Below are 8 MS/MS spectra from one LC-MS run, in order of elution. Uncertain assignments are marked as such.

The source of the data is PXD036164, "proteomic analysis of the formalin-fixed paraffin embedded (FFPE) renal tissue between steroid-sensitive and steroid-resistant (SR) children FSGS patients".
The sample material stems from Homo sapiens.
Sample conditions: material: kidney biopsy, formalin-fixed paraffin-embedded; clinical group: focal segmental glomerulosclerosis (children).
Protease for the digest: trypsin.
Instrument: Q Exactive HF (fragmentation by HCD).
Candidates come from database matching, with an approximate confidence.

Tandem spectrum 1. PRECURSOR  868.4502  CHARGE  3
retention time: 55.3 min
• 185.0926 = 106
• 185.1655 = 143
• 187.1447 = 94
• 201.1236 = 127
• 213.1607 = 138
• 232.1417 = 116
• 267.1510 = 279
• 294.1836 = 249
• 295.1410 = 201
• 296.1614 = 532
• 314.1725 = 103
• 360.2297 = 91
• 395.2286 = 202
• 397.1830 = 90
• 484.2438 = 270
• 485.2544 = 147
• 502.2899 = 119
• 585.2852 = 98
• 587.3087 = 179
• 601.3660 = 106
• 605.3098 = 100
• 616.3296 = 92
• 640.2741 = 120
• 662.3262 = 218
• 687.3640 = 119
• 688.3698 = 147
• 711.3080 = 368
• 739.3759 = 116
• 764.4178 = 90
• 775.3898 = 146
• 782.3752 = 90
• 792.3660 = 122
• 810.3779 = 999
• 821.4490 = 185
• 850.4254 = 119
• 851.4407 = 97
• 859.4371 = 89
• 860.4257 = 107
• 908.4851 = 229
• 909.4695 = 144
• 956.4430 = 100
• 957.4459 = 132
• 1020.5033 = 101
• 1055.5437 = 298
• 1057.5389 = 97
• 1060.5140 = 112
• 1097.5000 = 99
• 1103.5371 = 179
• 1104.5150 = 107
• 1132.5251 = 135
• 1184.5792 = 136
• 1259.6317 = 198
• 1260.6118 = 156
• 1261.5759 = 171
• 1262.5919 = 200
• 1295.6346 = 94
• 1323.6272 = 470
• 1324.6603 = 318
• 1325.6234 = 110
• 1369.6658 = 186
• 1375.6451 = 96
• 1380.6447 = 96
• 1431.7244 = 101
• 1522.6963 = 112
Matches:
1) (+57.02)-THTQDAVPLTLGQEFSGYVQQVK | tentative
2) TH(+57.02)TQDAVPLTLGQEFSGYVQQVK | speculative
Positional isomers that this scan does not fully resolve.
Precursor neutral mass: 2602.329 Da
Assignments for the first candidate:
b3+	397.1830
y4+	502.2899
y5+	601.3660
b5+	640.2741
b6+	711.3080
y6+	764.4178
a7+	782.3752
b7-H2O+	792.3660
b7+	810.3779
y7+	821.4490
y8+	908.4851
b9+	1020.5033
y9+	1055.5437
b10-H2O+	1103.5371
b10-NH3+	1104.5150
y10+	1184.5792
y11-NH3+	1295.6346
y12+	1369.6658

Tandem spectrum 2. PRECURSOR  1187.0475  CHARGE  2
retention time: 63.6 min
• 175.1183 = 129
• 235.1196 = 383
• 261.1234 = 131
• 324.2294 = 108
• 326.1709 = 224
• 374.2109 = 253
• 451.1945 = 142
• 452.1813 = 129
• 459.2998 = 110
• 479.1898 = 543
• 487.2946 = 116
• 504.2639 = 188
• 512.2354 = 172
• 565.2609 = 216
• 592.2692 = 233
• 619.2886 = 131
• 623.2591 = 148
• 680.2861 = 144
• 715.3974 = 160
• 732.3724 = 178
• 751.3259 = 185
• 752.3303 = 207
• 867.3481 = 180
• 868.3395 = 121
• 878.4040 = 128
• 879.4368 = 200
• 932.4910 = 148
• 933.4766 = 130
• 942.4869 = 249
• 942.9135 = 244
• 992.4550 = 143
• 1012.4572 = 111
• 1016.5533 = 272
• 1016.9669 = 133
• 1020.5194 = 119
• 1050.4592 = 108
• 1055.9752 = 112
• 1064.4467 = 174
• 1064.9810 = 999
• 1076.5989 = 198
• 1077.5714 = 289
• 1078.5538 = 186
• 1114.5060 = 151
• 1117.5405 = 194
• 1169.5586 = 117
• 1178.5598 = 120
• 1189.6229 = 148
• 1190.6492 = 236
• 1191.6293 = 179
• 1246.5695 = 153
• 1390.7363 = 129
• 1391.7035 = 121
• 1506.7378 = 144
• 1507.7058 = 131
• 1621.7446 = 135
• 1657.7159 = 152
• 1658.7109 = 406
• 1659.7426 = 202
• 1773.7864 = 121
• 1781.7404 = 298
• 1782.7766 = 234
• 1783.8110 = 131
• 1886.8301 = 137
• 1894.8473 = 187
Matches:
1) (+27.99)-TDPHLC(+57.02)DFLETHFLDEEVK | good
Theoretical neutral mass: 2372.0631 Da
Bonds covered: 9 of 18
Source protein: Ferritin light chain (FTL, P02792)
Protein's organism: Homo sapiens
Precursor neutral mass: 2372.080 Da
Assignments:
b4+	479.1898
y4+	504.2639
b5+	592.2692
y5+	619.2886
y6+	732.3724
y7+	879.4368
b17++	1064.4467
y9+	1117.5405
y12+	1506.7378

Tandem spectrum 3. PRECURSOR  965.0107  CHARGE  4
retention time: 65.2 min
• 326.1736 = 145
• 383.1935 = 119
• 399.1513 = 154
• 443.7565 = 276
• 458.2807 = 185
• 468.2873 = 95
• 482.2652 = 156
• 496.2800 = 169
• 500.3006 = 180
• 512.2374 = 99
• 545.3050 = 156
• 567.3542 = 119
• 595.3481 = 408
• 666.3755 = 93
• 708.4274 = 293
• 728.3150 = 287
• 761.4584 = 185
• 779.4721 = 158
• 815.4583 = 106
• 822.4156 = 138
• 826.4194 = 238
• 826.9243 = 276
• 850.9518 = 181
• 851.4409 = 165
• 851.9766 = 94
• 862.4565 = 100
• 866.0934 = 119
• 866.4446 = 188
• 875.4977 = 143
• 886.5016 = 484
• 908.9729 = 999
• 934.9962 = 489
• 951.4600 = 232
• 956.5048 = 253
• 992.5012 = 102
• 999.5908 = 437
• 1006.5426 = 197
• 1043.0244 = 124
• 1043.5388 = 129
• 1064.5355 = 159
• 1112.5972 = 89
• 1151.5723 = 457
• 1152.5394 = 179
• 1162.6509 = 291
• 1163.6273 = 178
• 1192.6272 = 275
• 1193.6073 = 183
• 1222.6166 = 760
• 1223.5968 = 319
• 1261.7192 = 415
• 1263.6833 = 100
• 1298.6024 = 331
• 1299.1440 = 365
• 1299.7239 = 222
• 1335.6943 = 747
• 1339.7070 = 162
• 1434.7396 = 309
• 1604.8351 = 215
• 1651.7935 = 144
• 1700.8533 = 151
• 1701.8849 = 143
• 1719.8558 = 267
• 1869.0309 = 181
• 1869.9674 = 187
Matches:
1) K(+14.02)GSITSVQAIYVPADDLTDPAPATTFAHLDATTVLSR | speculative
Precursor neutral mass: 3856.014 Da
Assignments:
int. VPAD	383.1935
int. PADD	399.1513
b9++	443.7565
b10++	500.3006
int. PADDL	512.2374
b8+	815.4583
y16++	850.9518
y8+	862.4565
y25+++	866.0934
b9+	886.5016
y18++	934.9962
y19++	992.5012
b10+	999.5908
y20++	1043.0244
b20++	1043.5388
y10+	1112.5972
b11+	1162.6509
b12+	1261.7192

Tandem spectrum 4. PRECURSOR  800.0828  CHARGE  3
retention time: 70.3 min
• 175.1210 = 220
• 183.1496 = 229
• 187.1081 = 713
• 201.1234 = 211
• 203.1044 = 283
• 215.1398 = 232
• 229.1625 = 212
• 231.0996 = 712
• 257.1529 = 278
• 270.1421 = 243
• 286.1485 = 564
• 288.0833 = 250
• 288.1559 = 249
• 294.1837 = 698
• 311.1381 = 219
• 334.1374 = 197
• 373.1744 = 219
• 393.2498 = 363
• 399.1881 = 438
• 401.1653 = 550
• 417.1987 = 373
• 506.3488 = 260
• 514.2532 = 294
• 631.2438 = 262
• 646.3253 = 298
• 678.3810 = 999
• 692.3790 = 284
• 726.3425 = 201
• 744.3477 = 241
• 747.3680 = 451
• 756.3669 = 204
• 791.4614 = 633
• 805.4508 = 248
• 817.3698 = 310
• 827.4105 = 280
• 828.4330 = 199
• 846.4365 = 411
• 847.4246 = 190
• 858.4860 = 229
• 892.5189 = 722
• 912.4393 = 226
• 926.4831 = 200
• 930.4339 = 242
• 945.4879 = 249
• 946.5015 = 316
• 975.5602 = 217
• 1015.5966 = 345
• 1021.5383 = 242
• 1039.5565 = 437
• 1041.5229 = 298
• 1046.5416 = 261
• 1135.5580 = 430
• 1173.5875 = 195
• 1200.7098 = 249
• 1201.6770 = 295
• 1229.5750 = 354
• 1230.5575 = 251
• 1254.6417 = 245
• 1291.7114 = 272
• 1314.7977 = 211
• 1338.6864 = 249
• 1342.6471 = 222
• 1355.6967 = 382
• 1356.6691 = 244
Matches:
1) SVTELN(+0.98)GDIITNTM(+15.99)TLGDIVFK | good
Theoretical neutral mass: 2397.1985 Da
Bonds covered: 13 of 21
Precursor neutral mass: 2397.227 Da
Assignments:
b2+	187.1081
b3-H2O+	270.1421
int. N(+0.98)GD	288.0833
b3+	288.1559
y2+	294.1837
y3+	393.2498
b4-H2O+	399.1881
int. LN(+0.98)GD	401.1653
b4+	417.1987
y6+	678.3810
y7+	791.4614
b8+	817.3698
y8+	892.5189
b9-H2O+	912.4393
b9+	930.4339
y9-H2O+	1021.5383
y9+	1039.5565
y11+	1254.6417
y12-NH3+	1338.6864
b13-NH3+	1342.6471
y12+	1355.6967

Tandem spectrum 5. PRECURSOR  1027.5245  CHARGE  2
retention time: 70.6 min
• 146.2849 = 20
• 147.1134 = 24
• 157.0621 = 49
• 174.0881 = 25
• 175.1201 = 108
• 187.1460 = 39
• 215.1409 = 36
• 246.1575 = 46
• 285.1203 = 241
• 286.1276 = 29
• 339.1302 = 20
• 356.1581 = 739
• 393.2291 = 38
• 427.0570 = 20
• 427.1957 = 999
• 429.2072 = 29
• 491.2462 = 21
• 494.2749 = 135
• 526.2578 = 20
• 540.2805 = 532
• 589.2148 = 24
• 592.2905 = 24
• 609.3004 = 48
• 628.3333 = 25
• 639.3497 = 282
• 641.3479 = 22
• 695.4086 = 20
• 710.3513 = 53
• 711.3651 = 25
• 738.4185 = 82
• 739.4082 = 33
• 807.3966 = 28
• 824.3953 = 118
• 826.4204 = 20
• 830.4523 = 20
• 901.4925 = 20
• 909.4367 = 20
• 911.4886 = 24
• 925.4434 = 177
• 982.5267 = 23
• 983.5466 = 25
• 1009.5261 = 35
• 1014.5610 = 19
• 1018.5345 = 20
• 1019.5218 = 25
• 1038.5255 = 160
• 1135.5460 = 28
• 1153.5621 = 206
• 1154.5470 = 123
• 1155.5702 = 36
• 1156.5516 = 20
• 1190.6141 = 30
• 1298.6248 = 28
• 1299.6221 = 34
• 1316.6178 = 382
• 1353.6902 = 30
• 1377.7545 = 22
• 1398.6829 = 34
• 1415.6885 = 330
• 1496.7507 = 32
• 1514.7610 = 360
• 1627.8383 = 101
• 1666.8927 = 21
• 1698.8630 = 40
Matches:
1) (+27.99)-GAQAAIVVYDITNTDTFAR | good
Theoretical neutral mass: 2053.0116 Da
Bonds covered: 17 of 18
Source protein: Ras-related protein Rab-5C (RAB5C, P51148)
Protein's organism: Homo sapiens
Precursor neutral mass: 2053.034 Da
Assignments:
b2+	157.0621
y1+	175.1201
int. IT-CO	187.1460
int. IT	215.1409
y2+	246.1575
b3+	285.1203
b4-NH3+	339.1302
b4+	356.1581
y3+	393.2291
b5+	427.1957
y4+	494.2749
b6+	540.2805
y5+	609.3004
b7+	639.3497
y6+	710.3513
b8+	738.4185
y7+	824.3953
y8+	925.4434
y9+	1038.5255
y10-H2O+	1135.5460
y10+	1153.5621
y11+	1316.6178
y12+	1415.6885
y13-H2O+	1496.7507
y13+	1514.7610
y14+	1627.8383

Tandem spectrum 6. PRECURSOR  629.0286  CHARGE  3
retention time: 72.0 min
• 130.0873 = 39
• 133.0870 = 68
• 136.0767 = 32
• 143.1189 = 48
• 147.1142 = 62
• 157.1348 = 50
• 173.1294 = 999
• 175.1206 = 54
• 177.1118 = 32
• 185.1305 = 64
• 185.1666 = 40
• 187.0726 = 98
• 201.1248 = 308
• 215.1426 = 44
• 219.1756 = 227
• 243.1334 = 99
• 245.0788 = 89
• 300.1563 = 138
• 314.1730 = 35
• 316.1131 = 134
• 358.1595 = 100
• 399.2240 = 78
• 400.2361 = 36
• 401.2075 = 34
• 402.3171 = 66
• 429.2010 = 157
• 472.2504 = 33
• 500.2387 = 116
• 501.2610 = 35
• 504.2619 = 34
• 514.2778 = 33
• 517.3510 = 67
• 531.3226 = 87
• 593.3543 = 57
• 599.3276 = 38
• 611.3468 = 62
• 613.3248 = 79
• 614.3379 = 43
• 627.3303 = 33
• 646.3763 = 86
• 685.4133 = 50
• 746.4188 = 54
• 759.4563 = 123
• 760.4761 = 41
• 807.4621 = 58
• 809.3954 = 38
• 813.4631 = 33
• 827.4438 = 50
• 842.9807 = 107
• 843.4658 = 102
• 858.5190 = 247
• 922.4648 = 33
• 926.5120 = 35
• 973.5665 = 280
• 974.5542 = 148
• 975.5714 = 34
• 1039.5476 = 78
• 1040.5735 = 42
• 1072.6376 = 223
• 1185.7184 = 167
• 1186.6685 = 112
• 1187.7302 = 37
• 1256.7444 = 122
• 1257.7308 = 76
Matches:
1) SLADELALVDVLEDK(+14.02)LK | fair
2) SLADELALVDVLE(+14.02)DKLK | speculative
Positional isomers that this scan does not fully resolve.
Source protein: L-lactate dehydrogenase B chain (LDHB, P07195)
Protein's organism: Homo sapiens
Precursor neutral mass: 1884.064 Da
Assignments for the first candidate:
y1-NH3+	130.0873
y1+	147.1142
int. LA-CO	157.1348
a2+	173.1294
int. LA	185.1305
int. AD	187.0726
b2+	201.1248
int. EL-CO	215.1426
int. EL	243.1334
int. DE	245.0788
int. LAD	300.1563
int. ELA	314.1730
int. ALVD	399.2240
y3+	402.3171
int. LADE	429.2010
y10++	593.3543
y5+	646.3763
y12++	685.4133
y6+	759.4563
y14++	807.4621
y15++	842.9807
y7+	858.5190
y8+	973.5665
y9+	1072.6376
y10+	1185.7184
y11+	1256.7444

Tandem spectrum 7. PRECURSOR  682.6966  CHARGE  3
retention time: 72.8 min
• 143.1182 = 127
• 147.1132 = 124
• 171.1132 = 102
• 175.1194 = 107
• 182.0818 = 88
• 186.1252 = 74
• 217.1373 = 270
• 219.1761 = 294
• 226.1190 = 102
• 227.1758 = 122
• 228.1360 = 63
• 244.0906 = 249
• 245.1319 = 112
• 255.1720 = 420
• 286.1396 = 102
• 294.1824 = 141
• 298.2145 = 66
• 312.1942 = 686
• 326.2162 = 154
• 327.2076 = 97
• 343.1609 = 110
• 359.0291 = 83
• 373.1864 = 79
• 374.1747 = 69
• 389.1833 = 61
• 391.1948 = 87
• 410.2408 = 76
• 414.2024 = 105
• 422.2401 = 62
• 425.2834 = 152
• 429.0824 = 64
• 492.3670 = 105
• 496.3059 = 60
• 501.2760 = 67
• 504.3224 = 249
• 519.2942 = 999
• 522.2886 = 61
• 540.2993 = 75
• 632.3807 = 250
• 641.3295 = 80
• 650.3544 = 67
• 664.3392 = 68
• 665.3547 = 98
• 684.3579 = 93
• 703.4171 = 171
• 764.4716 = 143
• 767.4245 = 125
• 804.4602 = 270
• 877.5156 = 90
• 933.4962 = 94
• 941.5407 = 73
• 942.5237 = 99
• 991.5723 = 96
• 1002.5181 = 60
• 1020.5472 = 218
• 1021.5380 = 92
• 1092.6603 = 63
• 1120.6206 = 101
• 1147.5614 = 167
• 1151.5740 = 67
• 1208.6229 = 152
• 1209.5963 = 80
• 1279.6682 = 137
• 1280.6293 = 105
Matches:
1) (+27.99)-IIGLDQVAGMSETALPGAFK | good
Theoretical neutral mass: 2045.0503 Da
Bonds covered: 15 of 19
Source protein: Myosin-9 (MYH9, P35579)
Protein's organism: Homo sapiens
Precursor neutral mass: 2045.068 Da
Assignments:
int. IG-CO	143.1182
y1+	147.1132
int. IG	171.1132
int. PGA	226.1190
a2+	227.1758
int. QV	228.1360
b2+	255.1720
int. GLD	286.1396
y2+	294.1824
b3+	312.1942
int. DQV	343.1609
int. PGAF	373.1864
int. GLDQ	414.2024
y4+	422.2401
b4+	425.2834
y5+	519.2942
b5-H2O+	522.2886
b5+	540.2993
y6+	632.3807
b6-H2O+	650.3544
y7+	703.4171
b7+	767.4245
y8+	804.4602
y9+	933.4962
y10-H2O+	1002.5181
y10+	1020.5472
y11+	1151.5740

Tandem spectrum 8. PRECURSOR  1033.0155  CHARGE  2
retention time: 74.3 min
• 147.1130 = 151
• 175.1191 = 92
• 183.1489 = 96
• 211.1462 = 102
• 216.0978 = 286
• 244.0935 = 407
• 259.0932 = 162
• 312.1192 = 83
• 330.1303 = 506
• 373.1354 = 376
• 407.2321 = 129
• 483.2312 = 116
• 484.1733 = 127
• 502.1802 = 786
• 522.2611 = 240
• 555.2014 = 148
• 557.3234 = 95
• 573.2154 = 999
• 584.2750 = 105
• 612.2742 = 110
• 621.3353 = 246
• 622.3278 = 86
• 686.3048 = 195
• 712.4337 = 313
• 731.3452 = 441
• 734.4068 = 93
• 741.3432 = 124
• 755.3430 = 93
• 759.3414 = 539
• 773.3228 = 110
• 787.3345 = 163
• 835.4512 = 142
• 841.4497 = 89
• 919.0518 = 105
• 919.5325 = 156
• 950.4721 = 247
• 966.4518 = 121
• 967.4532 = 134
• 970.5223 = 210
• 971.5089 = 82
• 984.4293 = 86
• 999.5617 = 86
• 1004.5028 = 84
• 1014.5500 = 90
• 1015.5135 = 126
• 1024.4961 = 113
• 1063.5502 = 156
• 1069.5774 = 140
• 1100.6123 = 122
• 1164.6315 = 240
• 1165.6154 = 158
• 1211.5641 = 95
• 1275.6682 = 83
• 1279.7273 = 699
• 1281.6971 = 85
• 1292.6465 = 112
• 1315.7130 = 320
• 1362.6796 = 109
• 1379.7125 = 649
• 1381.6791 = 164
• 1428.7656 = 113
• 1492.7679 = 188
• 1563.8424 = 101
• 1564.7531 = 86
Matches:
1) (+57.02)-DAEEAISQTIDTIVDM(+15.99)IK | fair
Precursor neutral mass: 2064.016 Da
Assignments:
y1+	147.1130
a2+	216.0978
b2+	244.0935
int. EE	259.0932
int. AEE-H2O	312.1192
int. AEE	330.1303
b3+	373.1354
y3+	407.2321
b4-H2O+	484.1733
b4+	502.1802
y4+	522.2611
b5-H2O+	555.2014
b5+	573.2154
y5+	621.3353
b6+	686.3048
y6+	734.4068
b7+	773.3228
y7+	835.4512
y8+	950.4721
b9-H2O+	984.4293
precursor-NH3++	1024.4961
y9+	1063.5502
y10+	1164.6315
y11-NH3+	1275.6682
y12-CH4SO+	1315.7130
y12-NH3+	1362.6796
y12+	1379.7125
y13+	1492.7679
y14+	1563.8424